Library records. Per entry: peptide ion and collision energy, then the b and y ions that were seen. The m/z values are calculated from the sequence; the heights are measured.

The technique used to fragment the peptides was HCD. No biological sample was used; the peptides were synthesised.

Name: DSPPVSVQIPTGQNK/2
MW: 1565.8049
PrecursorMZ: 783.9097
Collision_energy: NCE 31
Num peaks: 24
147.113 22 y1
203.066 3 b2
261.156 7 y2
300.119 3 b3
389.214 1 y3
397.172 3 b4
443.243 1 y8 2+
446.236 7 y4
496.240 4 b5
547.283 3 y5
583.272 6 b6
634.354 10 y12 2+
644.336 50 y6
682.341 3 b7
682.880 100 y13 2+
757.420 14 y7
810.399 1 b8
923.483 4 b9
984.547 7 y9
1020.536 1 b10
1071.579 18 y10
1170.648 3 y11
1267.700 10 y12
1364.753 1 y13

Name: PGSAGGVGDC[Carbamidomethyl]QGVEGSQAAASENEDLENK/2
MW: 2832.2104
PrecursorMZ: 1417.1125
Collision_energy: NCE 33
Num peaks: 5
261.156 83 y2
526.262 55 b7
861.395 75 y7
1077.469 100 y9
1148.507 52 y10

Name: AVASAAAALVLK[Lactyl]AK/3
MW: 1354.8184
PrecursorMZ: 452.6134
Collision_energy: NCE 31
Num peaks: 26
147.113 15 y1
171.113 44 b2
218.150 25 y2
242.150 12 b3
266.179 5 y4 2+
315.713 5 y5 2+
329.182 5 b4
372.255 2 y6 2+
400.219 9 b5
407.773 1 y7 2+
418.266 56 y3
471.256 21 b6
531.350 100 y4
542.293 21 b7
593.364 1 y12 2+
613.330 18 b8
630.419 87 y5
726.414 3 b9
743.503 39 y6
814.540 23 y7
825.483 3 b10
885.577 18 y8
956.614 4 y9
1027.651 3 y10
1114.683 1 y11
1185.720 1 y12

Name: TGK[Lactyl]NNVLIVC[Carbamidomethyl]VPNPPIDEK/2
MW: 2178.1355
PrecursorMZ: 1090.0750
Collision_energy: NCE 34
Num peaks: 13
147.113 7 y1
359.193 9 b3
391.182 4 y3
473.235 8 b4
587.278 6 b5
601.319 8 y5
686.347 14 b6
698.372 100 y6
799.431 6 b7
812.415 5 y7
909.468 53 y8
912.515 4 b8
1008.536 10 y9

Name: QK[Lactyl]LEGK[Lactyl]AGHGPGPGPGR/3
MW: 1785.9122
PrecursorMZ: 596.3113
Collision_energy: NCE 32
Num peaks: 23
175.119 63 y1
232.140 21 y2
242.137 28 y5 2+
329.182 60 b2
347.685 2 y8 2+
386.215 2 y4
416.215 6 y9 2+
442.266 13 b3
444.725 31 y10 2+
480.244 23 y11 2+
483.267 8 y5
540.289 42 y6
580.302 32 y12 2+
608.813 19 y13 2+
637.342 41 y7
673.334 11 y14 2+
694.363 100 y8
729.870 79 b14 2+
729.876 79 y15 2+
778.397 4 b15 2+
831.422 9 y9
888.443 7 y10
959.481 5 y11

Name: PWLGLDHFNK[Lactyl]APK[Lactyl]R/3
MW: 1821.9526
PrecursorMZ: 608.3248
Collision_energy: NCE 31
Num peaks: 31
175.119 43 y1
236.648 5 y3 2+
272.166 17 y4 2+
284.139 87 b2
375.235 4 y2
397.223 20 b3
410.211 2 b7 2+
454.245 9 b4
472.288 51 y3
483.745 1 b8 2+
540.767 3 b9 2+
543.325 31 y4
567.329 1 b5
571.309 25 y8 2+
628.823 26 y9 2+
640.825 6 b10 2+
682.356 6 b6
713.875 60 y11 2+
743.441 17 y5
770.418 100 y12 2+
819.415 5 b7
857.484 50 y6
863.457 38 y13 2+
966.483 3 b8
1004.552 25 y7
1080.526 1 b9
1141.611 2 y8
1256.638 9 y9
1351.679 1 b11
1369.722 1 y10
1426.744 1 y11

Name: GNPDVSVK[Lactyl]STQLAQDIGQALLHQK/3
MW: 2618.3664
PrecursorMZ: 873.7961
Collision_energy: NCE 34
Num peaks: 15
147.113 60 y1
172.072 44 b2
275.171 20 y2
412.230 62 y3
483.220 29 b5
525.314 34 y4
638.398 33 y5
685.352 18 b13 2+
894.516 98 y8
1007.600 100 y9
1069.084 26 y19 2+
1122.627 56 y10
1250.685 48 y11
1321.722 74 y12
1434.806 37 y13

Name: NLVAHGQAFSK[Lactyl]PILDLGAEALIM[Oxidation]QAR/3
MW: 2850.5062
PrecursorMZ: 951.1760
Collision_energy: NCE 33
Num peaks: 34
175.119 41 y1
228.134 16 b2
246.156 7 y2
327.203 9 b3
374.213 17 y6 2+
374.215 17 y3
398.240 7 b4
521.250 23 y4
535.299 12 b5
592.320 7 b6
613.320 6 b11 2+
634.334 34 y5
661.846 8 b12 2+
720.379 18 b7
747.418 27 y6
791.416 41 b8
813.948 9 y15 2+
818.455 42 y7
938.484 52 b9
947.498 41 y8
1018.535 36 y9
1025.516 29 b10
1075.556 79 y10
1188.641 25 y11
1225.632 100 b11
1239.657 37 b23 2+
1303.667 39 y12
1303.686 39 b24 2+
1416.752 27 y13
1435.769 21 b13
1529.836 6 y14
1548.853 7 b14
1626.888 18 y15
1663.880 6 b15

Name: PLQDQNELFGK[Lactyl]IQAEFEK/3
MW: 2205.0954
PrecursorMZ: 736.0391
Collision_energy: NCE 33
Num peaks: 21
147.113 80 y1
211.144 21 b2
276.155 21 y2
312.155 18 y5 2+
339.203 30 b3
423.224 46 y3
454.230 39 b4
552.266 38 y4
582.288 29 b5
623.304 62 y5
696.331 21 b6
728.378 17 b12 2+
751.362 71 y6
825.374 86 b7
864.446 100 y7
938.458 39 b8
1064.562 29 y8
1085.526 14 b9
1121.584 66 y9
1142.548 14 b10
1268.652 52 y10

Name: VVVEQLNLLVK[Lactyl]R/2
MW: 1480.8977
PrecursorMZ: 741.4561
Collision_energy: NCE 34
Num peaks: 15
175.119 45 y1
199.144 100 b2
298.213 16 b3
375.235 34 y2
427.255 9 b4
474.303 39 y3
555.314 4 b5
587.388 50 y4
668.398 5 b6
700.472 30 y5
814.515 95 y6
927.599 81 y7
1055.657 64 y8
1184.700 93 y9
1283.768 75 y10

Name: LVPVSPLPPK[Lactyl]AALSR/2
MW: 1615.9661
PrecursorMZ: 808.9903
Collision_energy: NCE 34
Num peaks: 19
175.119 19 y1
213.160 7 b2
262.151 2 y2
310.213 5 b3
375.235 4 y3
407.743 2 y7 2+
446.272 7 y4
456.269 68 y8 2+
512.811 2 y9 2+
561.338 3 y10 2+
604.854 8 y11 2+
702.914 4 y13 2+
814.478 13 y7
911.531 100 y8
1024.615 7 y9
1121.668 80 y10
1208.700 57 y11
1307.768 8 y12
1404.821 17 y13

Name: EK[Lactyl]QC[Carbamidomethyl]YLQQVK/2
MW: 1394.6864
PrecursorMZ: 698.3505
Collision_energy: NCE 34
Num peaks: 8
147.113 69 y1
246.181 38 y2
330.166 58 b2
374.240 58 y3
458.225 17 b3
502.298 67 y4
615.382 100 y5
778.446 90 y6

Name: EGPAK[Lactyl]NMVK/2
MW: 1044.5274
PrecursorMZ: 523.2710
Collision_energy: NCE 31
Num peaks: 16
147.113 80 y1
187.071 8 b2
246.181 32 y2
284.124 3 b3
377.222 10 y3
381.713 1 y6 2+
430.239 100 y7 2+
450.218 7 b8 2+
458.750 16 y8 2+
491.265 49 y4
669.320 3 b6
691.381 48 y5
762.418 32 y6
800.361 1 b7
859.471 21 y7
916.492 1 y8